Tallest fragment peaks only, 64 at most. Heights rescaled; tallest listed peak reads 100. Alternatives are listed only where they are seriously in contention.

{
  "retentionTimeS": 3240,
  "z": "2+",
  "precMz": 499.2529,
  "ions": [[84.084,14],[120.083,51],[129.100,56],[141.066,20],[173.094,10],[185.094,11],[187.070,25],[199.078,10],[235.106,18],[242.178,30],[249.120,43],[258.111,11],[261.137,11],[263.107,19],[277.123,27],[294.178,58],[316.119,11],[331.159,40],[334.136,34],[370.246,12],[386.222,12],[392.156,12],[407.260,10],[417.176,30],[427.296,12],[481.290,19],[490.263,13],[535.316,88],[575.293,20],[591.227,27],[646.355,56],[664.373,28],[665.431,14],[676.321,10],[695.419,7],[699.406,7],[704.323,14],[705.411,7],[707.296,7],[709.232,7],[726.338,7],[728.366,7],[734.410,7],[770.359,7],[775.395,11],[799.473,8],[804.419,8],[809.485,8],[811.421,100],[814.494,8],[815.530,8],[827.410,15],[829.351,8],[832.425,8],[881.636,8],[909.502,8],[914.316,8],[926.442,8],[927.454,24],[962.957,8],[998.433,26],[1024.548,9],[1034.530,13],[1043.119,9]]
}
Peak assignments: 294.178 y2 | 407.260 y3 | 535.316 y5 | 664.373 y6 | 811.421 y7 | 926.442 y8 | 187.070 b2 | 334.136 b3 | 591.227 b6 | 704.323 b7 | 832.425 b8 | 646.355 y6-H2O | 316.119 b3-H2O | 676.321 a7 | 804.419 a8 | 370.246 internal-GALK | 120.083 F immonium
Top candidate: ADFEGALKF
Estimated probability: 99%
PTMs: none | Formula: C47H68N10O14 | Monoisotopic mass: 996.4916 Da | Error: -0.4 ppm | Bonds covered: 7 of 8 | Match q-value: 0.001 | Organism: Homo sapiens | Neutral mass: 996.491 Da | Order not fixed by the main ion series: G5-A6

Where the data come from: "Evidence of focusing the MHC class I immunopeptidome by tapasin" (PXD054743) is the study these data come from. Origin (species): Homo sapiens. The sample: strain: LCL 721.220; material: B-lymphoblast cell line; genotype: HLA-B*44:05 W147A mutant with tapasin; extract: MHC class I immunoaffinity purified peptides, acid eluted; fraction: 3. Digestion enzyme: none used. Measured on TripleTOF 5600.